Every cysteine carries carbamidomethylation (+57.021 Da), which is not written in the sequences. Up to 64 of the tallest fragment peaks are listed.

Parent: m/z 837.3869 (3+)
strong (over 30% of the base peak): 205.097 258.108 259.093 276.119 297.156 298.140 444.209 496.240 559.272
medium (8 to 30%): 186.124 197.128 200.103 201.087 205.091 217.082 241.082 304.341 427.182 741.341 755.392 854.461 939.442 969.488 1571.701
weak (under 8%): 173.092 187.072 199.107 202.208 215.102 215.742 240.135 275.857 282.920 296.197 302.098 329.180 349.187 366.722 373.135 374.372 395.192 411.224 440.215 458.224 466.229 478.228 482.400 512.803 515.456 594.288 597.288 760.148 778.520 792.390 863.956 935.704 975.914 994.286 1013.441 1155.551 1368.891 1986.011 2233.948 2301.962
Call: KEAETPVVN(deam)GEASEEPTPAEPAQE (90%)
Mods: deamidation on N9; Theoretical neutral mass: 2509.1344 Da; Error: +1.8 ppm; Bond coverage: 11 of 23; Neutral mass: 2509.139 Da; Order not shown by the fragments: K1-A3, P6-V7, G10-E11, A12-E15, P16-T17, P18-E20, P21-A22, Q23-E24
Labelled peaks: {"internal EA-CO": 173.092, "internal GE": 187.072, "internal PV": 197.128, "internal TP": 199.107, "internal AQ": 200.103, "internal EA": 201.087, "internal VN(deam)": 215.102, "internal SE": 217.082, "b2-H2O": 240.135, "y2-H2O": 258.108, "y2-NH3": 259.093, "y2": 276.119, "internal PVV": 296.197, "internal PAQ": 297.156, "internal PAE": 298.140, "internal N(deam)GE": 302.098, "b3": 329.180, "internal N(deam)GEA": 373.135, "internal PAEP": 395.192, "internal PVVN(deam)": 411.224, "y4-NH3": 427.182, "b4-H2O": 440.215, "y4": 444.209, "b4": 458.224, "internal PAEPA": 466.229, "internal PTPAE": 496.240, "b5": 559.272, "internal PAEPAQ": 594.288, "internal PVVN(deam)GE": 597.288, "y7": 741.341, "b7": 755.392, "b8": 854.461, "y9": 939.442, "b9": 969.488, "b11": 1155.551, "b15": 1571.701}

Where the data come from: Protein digestion was performed with trypsin. Instrument of acquisition: Q Exactive.